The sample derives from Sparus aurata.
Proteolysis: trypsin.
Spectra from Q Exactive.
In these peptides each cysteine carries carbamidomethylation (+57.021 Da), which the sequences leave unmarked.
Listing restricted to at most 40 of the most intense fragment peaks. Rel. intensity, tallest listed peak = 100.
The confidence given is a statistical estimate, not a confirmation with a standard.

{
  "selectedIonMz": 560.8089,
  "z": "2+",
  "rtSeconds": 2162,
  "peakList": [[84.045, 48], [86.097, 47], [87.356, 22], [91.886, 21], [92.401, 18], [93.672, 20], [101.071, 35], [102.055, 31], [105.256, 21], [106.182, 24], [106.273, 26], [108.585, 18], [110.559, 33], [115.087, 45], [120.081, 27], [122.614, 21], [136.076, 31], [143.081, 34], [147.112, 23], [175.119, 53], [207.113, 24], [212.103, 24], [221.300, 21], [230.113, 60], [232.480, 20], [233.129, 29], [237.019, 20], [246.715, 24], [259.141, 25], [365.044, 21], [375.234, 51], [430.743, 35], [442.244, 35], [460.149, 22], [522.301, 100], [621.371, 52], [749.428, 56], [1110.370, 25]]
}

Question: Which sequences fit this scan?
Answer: AATQQVFVTR
Posterior probability: 99%

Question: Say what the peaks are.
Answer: imm. Q-17 (84.045), imm. Q (101.071), a2 (115.087), imm. F (120.081), b2 (143.081), y1 (175.119), y2-17 (259.141), y3 (375.234), y4 (522.301), y5 (621.371), y6 (749.428)

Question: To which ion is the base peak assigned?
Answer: m/z 522.301, ion y4, the last 4 residues (FVTR), charge 1+.

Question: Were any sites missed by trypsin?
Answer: No.

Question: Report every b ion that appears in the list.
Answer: b2.

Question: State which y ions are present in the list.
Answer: y1, y3, y4, y5 and y6.